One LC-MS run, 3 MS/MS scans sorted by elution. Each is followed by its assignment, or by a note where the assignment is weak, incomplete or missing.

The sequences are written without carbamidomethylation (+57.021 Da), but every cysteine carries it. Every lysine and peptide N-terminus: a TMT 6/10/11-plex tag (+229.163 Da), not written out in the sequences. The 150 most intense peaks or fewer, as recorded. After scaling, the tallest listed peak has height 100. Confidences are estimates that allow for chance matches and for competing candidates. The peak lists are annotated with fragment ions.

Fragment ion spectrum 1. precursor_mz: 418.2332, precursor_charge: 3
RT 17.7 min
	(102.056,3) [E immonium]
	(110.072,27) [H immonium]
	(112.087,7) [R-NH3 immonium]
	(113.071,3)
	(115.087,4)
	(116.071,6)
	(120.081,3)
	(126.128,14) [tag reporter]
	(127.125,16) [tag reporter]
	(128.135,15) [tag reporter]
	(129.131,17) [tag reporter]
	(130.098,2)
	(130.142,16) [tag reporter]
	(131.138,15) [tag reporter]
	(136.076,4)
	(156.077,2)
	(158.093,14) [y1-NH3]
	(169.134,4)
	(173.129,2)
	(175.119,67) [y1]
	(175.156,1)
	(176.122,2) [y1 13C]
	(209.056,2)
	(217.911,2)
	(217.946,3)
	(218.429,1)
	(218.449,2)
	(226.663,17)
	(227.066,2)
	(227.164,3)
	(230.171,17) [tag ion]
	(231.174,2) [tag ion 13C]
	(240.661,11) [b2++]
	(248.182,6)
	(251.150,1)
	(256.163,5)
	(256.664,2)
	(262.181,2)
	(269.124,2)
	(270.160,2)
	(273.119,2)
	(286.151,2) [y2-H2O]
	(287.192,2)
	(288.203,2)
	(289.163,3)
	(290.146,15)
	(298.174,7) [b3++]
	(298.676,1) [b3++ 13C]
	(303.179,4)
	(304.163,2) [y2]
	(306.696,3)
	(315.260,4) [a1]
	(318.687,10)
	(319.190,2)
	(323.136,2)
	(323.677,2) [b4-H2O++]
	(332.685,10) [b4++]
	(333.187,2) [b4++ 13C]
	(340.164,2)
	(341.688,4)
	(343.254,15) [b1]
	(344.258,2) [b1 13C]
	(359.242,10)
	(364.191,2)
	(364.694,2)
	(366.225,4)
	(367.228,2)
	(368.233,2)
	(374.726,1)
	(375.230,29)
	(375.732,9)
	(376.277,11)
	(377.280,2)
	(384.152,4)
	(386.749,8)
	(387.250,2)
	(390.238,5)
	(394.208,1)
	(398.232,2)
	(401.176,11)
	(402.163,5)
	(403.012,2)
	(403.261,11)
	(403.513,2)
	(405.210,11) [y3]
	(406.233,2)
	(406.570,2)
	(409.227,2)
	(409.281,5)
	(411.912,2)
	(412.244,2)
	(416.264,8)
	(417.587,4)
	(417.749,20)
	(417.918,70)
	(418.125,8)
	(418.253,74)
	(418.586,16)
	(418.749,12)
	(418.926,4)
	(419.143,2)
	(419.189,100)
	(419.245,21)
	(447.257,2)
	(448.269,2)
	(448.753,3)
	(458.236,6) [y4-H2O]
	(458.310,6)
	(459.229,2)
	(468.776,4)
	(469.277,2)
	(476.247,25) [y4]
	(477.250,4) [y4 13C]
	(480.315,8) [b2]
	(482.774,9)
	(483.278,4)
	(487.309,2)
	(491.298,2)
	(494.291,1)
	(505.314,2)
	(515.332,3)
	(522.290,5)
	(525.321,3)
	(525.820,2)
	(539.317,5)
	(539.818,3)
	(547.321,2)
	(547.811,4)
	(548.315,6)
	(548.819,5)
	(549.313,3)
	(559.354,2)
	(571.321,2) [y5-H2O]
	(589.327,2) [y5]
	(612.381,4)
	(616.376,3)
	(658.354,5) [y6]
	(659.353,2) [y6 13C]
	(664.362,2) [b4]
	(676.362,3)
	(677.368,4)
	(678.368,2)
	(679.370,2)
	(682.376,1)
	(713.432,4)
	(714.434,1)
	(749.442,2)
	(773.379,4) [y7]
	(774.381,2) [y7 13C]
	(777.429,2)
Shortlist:
#1 LHDS[Dehydrated]LATER - 0.65
#2 LHD[Dehydrated]SLATER - 0.25
Localization is not certain.
Neutral mass: 1251.678 Da

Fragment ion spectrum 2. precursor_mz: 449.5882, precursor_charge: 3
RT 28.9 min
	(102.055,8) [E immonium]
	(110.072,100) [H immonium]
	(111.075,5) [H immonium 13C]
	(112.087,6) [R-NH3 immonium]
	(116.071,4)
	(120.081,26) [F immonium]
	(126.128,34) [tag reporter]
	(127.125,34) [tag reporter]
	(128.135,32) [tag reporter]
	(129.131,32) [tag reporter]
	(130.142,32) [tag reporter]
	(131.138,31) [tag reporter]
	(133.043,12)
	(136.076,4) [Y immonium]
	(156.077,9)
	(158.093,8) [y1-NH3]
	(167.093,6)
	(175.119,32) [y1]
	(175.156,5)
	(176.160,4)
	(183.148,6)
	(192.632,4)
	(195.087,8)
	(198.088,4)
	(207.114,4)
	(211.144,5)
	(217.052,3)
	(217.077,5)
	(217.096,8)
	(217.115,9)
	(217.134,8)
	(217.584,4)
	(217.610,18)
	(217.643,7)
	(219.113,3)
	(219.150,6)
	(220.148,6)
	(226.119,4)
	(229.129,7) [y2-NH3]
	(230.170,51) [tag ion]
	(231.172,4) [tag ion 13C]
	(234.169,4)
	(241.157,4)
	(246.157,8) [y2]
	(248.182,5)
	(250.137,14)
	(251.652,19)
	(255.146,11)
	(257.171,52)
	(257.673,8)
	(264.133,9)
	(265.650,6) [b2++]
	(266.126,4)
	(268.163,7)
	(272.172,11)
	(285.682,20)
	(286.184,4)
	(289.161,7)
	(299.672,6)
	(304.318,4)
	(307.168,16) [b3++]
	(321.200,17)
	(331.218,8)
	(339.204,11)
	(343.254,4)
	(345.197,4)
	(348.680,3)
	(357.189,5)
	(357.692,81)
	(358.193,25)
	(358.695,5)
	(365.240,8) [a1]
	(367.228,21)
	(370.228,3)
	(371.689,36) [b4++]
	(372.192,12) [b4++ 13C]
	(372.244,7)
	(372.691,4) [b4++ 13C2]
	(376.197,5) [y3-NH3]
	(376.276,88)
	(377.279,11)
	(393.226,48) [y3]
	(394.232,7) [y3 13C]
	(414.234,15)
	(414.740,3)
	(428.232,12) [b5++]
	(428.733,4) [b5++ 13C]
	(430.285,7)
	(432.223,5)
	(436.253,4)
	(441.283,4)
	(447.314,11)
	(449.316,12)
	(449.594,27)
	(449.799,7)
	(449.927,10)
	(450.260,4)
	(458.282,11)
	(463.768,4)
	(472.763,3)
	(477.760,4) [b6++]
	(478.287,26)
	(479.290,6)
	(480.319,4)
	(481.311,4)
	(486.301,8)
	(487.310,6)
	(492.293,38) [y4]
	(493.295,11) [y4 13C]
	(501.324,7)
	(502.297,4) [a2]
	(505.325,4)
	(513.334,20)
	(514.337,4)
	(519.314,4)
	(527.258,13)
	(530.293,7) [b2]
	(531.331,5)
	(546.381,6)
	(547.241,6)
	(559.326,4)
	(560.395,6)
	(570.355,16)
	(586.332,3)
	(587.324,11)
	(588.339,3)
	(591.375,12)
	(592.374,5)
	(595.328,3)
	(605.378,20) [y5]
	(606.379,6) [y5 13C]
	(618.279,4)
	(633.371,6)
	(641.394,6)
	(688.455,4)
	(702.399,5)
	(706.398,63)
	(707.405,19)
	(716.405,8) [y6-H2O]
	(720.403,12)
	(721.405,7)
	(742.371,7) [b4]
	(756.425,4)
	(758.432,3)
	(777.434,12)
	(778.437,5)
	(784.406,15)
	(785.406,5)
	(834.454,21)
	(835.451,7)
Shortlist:
#1 YHT[Dehydrated]EIVFAR - 0.80
#2 YHTE[Dehydrated]IVFAR - 0.05
Localization is not certain.
Neutral mass: 1345.743 Da

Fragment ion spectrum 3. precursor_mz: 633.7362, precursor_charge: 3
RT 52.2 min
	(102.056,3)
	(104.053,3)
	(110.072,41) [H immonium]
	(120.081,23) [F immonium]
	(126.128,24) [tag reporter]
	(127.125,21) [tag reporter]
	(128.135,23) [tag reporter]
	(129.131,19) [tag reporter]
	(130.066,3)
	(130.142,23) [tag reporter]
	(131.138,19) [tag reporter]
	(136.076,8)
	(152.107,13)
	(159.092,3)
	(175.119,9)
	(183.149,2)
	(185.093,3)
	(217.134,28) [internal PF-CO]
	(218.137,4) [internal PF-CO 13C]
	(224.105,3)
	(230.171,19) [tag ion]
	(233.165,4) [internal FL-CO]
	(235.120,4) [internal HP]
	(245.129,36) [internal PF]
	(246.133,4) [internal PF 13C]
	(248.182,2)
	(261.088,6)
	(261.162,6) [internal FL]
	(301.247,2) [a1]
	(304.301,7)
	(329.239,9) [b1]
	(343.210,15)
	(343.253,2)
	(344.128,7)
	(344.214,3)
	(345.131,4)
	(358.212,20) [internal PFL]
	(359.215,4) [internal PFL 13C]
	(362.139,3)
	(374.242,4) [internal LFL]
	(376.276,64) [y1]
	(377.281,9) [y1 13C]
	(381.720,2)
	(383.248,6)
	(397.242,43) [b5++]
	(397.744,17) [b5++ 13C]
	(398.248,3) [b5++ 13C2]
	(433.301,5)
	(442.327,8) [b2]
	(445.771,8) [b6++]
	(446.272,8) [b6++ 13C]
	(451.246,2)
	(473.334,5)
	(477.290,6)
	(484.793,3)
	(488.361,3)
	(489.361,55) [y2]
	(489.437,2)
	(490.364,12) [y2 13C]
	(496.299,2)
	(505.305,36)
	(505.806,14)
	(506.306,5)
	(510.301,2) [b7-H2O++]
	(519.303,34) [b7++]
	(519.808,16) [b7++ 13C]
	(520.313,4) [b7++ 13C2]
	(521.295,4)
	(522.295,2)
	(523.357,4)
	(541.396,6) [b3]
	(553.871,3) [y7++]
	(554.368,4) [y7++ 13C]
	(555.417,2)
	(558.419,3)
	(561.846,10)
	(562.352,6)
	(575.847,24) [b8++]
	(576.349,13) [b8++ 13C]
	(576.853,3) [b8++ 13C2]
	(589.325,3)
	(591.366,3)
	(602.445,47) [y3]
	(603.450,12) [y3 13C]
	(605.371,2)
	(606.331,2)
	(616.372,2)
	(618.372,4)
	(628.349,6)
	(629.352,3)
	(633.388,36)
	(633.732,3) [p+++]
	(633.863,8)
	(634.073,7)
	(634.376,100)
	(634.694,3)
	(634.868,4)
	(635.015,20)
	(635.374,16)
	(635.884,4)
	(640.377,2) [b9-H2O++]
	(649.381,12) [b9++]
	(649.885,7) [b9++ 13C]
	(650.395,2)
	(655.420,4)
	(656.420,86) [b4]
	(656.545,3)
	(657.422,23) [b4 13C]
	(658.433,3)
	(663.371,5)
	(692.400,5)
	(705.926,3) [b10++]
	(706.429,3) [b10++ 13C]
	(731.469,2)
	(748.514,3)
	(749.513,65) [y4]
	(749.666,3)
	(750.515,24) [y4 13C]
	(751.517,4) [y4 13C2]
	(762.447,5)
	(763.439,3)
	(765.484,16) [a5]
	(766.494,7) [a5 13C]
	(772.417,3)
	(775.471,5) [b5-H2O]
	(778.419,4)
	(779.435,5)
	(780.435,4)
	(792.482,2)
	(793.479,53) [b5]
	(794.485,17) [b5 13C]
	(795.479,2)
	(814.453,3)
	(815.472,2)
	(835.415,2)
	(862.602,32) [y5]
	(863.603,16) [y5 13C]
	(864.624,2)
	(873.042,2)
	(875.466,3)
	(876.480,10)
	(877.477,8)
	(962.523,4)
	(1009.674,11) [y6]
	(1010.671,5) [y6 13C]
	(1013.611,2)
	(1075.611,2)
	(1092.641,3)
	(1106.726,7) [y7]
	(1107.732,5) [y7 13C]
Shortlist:
#1 VIVDHPFLFLIK - 0.99
Formula: C89[13C]8H153N17[15N]2O19; Neutral mass: 1898.187 Da; Termini: one end was not made by the enzyme; Order not shown by the fragments: none

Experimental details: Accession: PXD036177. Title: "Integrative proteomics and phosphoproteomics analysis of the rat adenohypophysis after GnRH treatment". The specimen is from Rattus norvegicus. The sample: material: adenohypophysis; multiplexed conditions: negative control and GnRH (gonadorelin) treated. Protease: trypsin. The peptide ions were fragmented by HCD; the mass spectrometer was Q Exactive HF.